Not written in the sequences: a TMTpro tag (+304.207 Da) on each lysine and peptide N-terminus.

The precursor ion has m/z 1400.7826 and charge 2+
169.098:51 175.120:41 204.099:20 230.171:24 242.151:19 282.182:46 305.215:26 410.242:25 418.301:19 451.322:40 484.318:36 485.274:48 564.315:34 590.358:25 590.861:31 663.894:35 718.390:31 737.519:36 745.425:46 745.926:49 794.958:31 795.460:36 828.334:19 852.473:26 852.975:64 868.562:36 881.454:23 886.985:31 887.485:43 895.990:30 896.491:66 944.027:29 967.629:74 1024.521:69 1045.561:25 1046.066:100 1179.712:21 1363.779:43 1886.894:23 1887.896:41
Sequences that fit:
- KMVPDFYVDSIADLLPALQG (prob. 90%)
Mods: only the fixed ones | Intensity explained: 32% | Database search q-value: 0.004 | Source protein: Glycerol-3-phosphate phosphatase (Pgp, Q8CHP8) | Location: 302-321 | Measured neutral mass: 2799.551 Da | Residues the ladder does not order: P4-D5, F6-S10, I11-D13, P16-L18, Q19-G20
Explained peaks:
169.098 51 ?
175.120 41 ?
204.099 20 y2
230.171 24 ?
242.151 19 ?
282.182 46 int. LPA
305.215 26 intact tag
410.242 25 int. PALQ
418.301 19 ?
451.322 40 ?
484.318 36 ?
485.274 48 y5
564.315 34 ?
590.358 25 ?
590.861 31 ?
663.894 35 ?
718.390 31 ?
737.519 36 b1
745.425 46 ?
745.926 49 ?
794.958 31 ?
795.460 36 ?
828.334 19 ?
852.473 26 ?
852.975 64 ?
868.562 36 b2
881.454 23 ?
886.985 31 b10-H2O++
887.485 43 b10-H2O++ isotope
895.990 30 b10++
896.491 66 ?
944.027 29 b11-NH3++
967.629 74 b3
1024.521 69 ?
1045.561 25 b13++
1046.066 100 ?
1179.712 21 b5
1363.779 43 ?
1886.894 23 ?
1887.896 41 ?

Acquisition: The sample was sourced from Mus musculus. The protease here was trypsin. Precursors were fragmented using HCD; instrument: Orbitrap Exploris 480.